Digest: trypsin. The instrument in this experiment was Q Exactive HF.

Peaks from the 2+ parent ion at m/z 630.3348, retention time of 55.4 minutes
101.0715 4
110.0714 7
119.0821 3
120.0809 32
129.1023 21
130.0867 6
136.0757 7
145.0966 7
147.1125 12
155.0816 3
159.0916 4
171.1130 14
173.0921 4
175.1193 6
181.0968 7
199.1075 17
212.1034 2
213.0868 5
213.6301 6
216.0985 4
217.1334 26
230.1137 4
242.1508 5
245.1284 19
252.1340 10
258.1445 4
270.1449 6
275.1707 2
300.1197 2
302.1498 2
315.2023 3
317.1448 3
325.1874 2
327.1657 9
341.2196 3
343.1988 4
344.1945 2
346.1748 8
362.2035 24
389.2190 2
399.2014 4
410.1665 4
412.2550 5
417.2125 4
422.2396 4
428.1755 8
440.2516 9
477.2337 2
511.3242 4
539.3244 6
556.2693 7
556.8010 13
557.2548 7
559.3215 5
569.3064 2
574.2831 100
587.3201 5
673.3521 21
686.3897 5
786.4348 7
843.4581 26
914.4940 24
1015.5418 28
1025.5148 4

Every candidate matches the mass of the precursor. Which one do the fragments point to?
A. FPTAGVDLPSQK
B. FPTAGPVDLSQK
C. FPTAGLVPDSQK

C, sequence FPTAGLVPDSQK. Totals of matched b and y ions: 12 for A, 12 for B and 16 for C.

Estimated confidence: 99%
Assigned peaks: Imm-Q 101.07; Imm-F 120.08; y1-H2O 129.10; y1-NH3 130.09; int(TA-CO) 145.10; y1 147.11; int(TA-H2O) 155.08; int(GL) 171.11; int(TA) 173.09; int(PT-H2O) 181.10; int(PT) 199.11; int(TAG-H2O) 212.10; int(PD) 213.09; int(SQ) 216.10; a2 217.13; int(TAG) 230.11; int(AGL) 242.15; b2 245.13; int(PTA-H2O) 252.13; y2-NH3 258.14; int(PTA) 270.14; y2 275.17; int(PDS) 300.12; int(PTAG) 327.17; int(AGLV) 341.22; int(TAGL) 343.20; y3-H2O 344.19; b3 346.17; y3 362.20; a4 389.22; b4-H2O 399.20; b4 417.21; int(PDSQ) 428.18; int(PTAGL) 440.25; y4 477.23; y5-H2O 556.27; y11++ 556.80; y5-NH3 557.25; a6 559.32; b6-H2O 569.31; y5 574.28; b6 587.32; y6 673.35; b7 686.39; y7 786.43; y8 843.46; y9 914.49; y10 1015.54